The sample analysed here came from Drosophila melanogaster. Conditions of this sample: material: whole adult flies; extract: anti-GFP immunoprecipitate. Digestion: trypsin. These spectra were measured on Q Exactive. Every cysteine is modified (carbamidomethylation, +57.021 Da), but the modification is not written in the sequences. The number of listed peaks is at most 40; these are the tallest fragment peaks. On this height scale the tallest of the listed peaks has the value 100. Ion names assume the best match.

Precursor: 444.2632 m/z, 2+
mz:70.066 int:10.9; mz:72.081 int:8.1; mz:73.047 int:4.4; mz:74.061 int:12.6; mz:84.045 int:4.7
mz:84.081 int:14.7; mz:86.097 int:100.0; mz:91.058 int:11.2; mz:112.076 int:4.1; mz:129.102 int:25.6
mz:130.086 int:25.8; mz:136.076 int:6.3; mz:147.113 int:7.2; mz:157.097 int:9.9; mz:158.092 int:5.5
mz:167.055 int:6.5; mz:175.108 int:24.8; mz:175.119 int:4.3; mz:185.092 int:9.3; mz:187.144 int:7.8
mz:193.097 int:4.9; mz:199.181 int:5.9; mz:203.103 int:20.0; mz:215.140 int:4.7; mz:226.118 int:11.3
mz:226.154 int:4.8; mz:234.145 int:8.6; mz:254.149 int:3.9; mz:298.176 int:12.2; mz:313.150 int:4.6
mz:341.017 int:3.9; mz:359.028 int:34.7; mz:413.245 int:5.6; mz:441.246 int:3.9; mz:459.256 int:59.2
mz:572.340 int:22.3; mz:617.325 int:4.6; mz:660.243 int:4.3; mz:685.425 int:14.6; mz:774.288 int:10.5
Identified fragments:
immonium L/I 86.097
y4 459.256
y1-17 130.086
y1-18 129.102
a2 175.108
y5 572.340
b2 203.103
immonium K-17 84.081
y6 685.425
a1 74.061
b3-18 298.176
internal PQ 226.118
immonium P 70.066
b2-18 185.092
y2 234.145
internal TI-28 187.144
y1 147.113
immonium Q-17 84.045
internal TI 215.140
internal PQS 313.150
y4-18 441.246
Rank 1: TTILPQSK (confidence 99%)
Calculated mass: 886.5124 Da
Explained intensity: 74%
Bond coverage: 5 of 7
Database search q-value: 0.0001
Source protein: Mediator of RNA polymerase II transcription subunit 22 (MED22, Q9V439)
Position in protein: 7-14
Precursor neutral mass: 886.512 Da
Residues the ladder does not order: P5-Q6